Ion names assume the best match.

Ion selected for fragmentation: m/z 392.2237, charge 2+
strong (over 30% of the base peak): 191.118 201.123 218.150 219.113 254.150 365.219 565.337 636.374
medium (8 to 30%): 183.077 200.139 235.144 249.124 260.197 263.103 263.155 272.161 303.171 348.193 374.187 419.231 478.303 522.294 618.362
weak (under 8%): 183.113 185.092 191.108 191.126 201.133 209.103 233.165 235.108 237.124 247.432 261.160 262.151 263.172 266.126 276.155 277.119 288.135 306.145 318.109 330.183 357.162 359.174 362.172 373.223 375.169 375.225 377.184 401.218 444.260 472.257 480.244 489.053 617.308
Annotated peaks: [(191.118, "a2"), (200.139, "y2-H2O"), (201.123, "y2-NH3"), (218.150, "y2"), (219.113, "b2"), (233.165, "int IF-CO"), (254.150, "int ASI-H2O"), (261.160, "int IF"), (272.161, "int ASI"), (288.135, "b3-H2O"), (306.145, "b3"), (348.193, "y3-NH3"), (365.219, "y3"), (401.218, "b4-H2O"), (419.231, "b4"), (478.303, "y4"), (565.337, "y5"), (618.362, "y6-H2O"), (636.374, "y6")]
Ranking:
* FASIFAK (prob. 0.99)
Calculated mass: 782.4327 Da; Precursor mass error: +0.2 ppm; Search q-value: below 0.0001; Protein: Cobalt chelatase CbiK, putative (CT0389, Q8KFD8); Species: Chlorobaculum tepidum; Neutral mass: 782.433 Da; Order taken from the database: A6-K7

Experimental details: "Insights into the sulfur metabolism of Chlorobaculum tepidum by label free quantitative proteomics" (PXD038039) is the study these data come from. Sample source (organism): Chlorobaculum tepidum TLS. The sample: material: whole cell lysate; time: 20 hours post incubation. Digestion protease: trypsin. The peptide ions were fragmented by HCD.